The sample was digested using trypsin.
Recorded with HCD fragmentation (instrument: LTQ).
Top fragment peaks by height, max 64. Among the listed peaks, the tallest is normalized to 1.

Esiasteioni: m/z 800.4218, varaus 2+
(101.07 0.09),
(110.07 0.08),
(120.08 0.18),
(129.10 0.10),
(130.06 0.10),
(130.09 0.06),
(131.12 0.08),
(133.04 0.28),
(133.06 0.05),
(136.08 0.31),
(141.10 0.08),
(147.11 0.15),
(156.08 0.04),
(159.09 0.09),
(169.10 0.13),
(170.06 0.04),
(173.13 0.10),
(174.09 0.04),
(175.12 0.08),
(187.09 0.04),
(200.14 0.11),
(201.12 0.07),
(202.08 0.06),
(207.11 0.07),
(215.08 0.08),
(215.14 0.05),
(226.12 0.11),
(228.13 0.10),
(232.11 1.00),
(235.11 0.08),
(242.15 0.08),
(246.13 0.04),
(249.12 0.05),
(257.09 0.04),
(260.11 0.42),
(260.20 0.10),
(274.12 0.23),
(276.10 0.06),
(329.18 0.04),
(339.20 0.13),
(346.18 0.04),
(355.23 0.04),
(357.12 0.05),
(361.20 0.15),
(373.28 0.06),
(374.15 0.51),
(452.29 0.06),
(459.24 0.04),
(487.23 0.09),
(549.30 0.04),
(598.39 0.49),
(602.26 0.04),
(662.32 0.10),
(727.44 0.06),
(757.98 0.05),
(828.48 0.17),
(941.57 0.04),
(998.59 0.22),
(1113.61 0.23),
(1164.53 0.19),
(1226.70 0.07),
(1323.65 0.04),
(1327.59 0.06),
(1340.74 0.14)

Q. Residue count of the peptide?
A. 14 residues long.

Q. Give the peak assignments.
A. 232.11: a2 | 374.15: b3 | 598.39: y5 | 260.11: b2 | 133.04: a1 | 1113.61: y10 | 998.59: y9 | 828.48: y7 | 147.11: y1 | 1340.74: y12 | 339.20: PQI internal | 226.12: PQ internal | 200.14: NL-CO internal | 260.20: y2 | 129.10: y1-H2O | 228.13: NL internal | 487.23: b4 | 101.07: imm Q | 242.15: QI internal | 1226.70: y11 | 452.29: PQIL internal | 373.28: y3 | 130.09: y1-NH3 | 215.14: LT internal | 357.12: b3-NH3 | 602.26: b5 | 459.24: a4 | 355.23: QIL internal | 941.57: y8

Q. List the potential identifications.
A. C(+57.02)VNLDGLTEPQILK
Conf.: near certain

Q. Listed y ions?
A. y1, y2, y3, y5, y7, y8, y9, y10, y11 and y12.

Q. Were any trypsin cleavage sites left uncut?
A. Zero missed sites.

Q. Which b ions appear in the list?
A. b2, b3, b4 and b5.

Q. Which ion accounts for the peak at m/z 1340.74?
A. m/z 1340.74 represents y12, namely the last 12 residues (NLDGLTEPQILK), charge 1+.